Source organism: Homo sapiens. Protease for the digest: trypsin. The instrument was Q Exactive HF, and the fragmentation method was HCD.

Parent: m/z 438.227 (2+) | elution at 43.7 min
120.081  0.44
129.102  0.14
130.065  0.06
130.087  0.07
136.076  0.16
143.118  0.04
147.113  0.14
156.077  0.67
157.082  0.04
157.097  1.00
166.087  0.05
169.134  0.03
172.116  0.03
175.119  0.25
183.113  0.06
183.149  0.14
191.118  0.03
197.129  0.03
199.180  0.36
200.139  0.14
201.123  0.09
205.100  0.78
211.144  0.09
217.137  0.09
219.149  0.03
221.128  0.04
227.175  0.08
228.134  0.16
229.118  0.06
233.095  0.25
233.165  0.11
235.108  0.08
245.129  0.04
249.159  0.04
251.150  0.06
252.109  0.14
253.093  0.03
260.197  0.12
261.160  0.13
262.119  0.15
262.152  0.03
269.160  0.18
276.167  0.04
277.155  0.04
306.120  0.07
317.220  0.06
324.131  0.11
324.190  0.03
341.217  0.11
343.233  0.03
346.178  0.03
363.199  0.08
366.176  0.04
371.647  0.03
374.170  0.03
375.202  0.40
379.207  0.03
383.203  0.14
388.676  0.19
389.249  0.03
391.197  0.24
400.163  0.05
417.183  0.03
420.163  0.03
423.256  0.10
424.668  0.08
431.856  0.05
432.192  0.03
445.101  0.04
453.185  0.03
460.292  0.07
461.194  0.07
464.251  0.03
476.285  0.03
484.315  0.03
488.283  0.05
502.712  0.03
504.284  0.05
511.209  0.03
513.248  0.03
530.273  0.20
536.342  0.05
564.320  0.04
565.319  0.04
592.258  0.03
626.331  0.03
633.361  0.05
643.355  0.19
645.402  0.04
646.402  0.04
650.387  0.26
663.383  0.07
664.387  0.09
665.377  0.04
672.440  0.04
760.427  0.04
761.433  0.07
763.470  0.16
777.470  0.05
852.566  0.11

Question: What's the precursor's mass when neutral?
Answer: Evaluating 2 × (m/z − 1.00728) gives 874.439 Da.

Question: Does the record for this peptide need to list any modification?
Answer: None to report.

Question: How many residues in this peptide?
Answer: Its length is 7 residues.

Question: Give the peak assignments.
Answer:
  120.08 immonium F
  156.08 y1
  157.08 y1 13C
  205.10 a2
  233.10 b2
  251.15 y2-H2O
  269.16 y2
  346.18 b3
  366.18 y3-NH3
  375.20 internal LFN
  383.20 y3
  488.28 internal LFNI
  513.25 y4-NH3
  530.27 y4
  626.33 y5-NH3
  643.36 y5

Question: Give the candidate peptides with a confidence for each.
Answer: TMLFNIH
Match confidence: firm

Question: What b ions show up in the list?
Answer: b2 and b3.